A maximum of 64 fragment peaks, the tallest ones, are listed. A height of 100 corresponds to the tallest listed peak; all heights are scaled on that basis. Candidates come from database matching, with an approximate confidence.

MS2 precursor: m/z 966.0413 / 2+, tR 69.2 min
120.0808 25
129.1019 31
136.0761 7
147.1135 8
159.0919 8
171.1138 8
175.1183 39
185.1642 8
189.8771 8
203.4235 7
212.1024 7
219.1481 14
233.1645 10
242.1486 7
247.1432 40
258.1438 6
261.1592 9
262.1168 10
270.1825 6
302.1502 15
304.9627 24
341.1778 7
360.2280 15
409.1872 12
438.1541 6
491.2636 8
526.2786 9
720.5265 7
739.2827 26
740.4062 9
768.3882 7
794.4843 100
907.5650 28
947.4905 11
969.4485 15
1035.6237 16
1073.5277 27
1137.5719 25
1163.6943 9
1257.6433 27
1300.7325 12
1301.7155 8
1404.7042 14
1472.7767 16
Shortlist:
1. FVLVGDHQQLPPLVVNR, probability 99%
Matched intensity: 48%; Backbone bonds with an ion: 9 of 16; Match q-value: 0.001; Protein match: DNA replication ATP-dependent helicase/nuclease DNA2 (Dna2, Q6ZQJ5); Position in protein: 783-799; Protein's organism: Mus musculus; Order taken from the database: F1-V2, G5-D6, P11-N16
Matched peaks: 175.12: y1, 794.48: y7, 907.57: y8, 1035.62: y9, 1163.69: y10, 1300.73: y11, 1472.78: y13, 247.14: b2, 360.23: b3, 768.39: b7, 219.15: a2, 740.41: a7, 242.15: internal QL, 270.18: internal LVG, 120.08: imm F

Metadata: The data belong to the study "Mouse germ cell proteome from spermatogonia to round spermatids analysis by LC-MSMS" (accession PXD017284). This one is from Mus musculus. Recorded for this sample: material: male germ cells; fraction: fraction 5. For digestion, trypsin was used. Fragmentation by HCD; spectra measured on Q Exactive HF.